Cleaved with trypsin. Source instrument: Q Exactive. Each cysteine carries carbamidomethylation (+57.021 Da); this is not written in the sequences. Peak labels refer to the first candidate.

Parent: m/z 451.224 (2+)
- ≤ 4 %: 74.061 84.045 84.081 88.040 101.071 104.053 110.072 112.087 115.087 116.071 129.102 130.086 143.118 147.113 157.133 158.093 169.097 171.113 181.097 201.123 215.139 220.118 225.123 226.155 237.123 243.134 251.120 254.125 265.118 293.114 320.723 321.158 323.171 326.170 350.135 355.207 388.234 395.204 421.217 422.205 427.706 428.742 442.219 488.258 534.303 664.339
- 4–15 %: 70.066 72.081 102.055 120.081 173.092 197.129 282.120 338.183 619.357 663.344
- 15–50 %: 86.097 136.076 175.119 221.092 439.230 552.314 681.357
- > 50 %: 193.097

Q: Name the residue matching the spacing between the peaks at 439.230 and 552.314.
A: The match is leucine or isoleucine (L/I): gap 113.084, residue mass 113.084.

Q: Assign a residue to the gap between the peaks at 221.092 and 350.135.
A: Spacing 129.043 -> glutamate (E), residue mass 129.043.

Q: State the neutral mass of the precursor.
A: The neutral mass is 900.433 Da, from (m/z − 1.00728) × 2.

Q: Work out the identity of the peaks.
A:
y1 +R: 175.119
y2 +Y: 338.183
y3 +T: 439.230
y4 +L: 552.314
y5 +E: 681.357
b2 +GY: 221.092
b3 +E: 350.135
y1-NH3: 158.093
y2-NH3: 321.158
y3-H2O: 421.217
y3-NH3: 422.205
y4-H2O: 534.303
y5-H2O: 663.344
a2: 193.097
precursor-H2O++: 442.219
LT-H2O internal: 197.129
LT internal: 215.139
EL-H2O internal: 225.123
TY-CO internal: 237.123
EL internal: 243.134
TY internal: 265.118
YE internal: 293.114
Imm-T: 74.061
Imm-E-H2O: 84.045
Imm-L/I: 86.097
Imm-E: 102.055
Imm-R-NH3: 112.087
Imm-Y: 136.076

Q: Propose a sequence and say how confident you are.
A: GYELTYR (prob. 99%)

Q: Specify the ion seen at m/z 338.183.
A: At m/z 338.183 the ion is y2, which denotes the last 2 residues (YR), charge 1+.

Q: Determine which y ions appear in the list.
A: y1, y2, y3, y4 and y5.

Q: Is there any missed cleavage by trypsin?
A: There are none.

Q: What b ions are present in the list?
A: b2 and b3.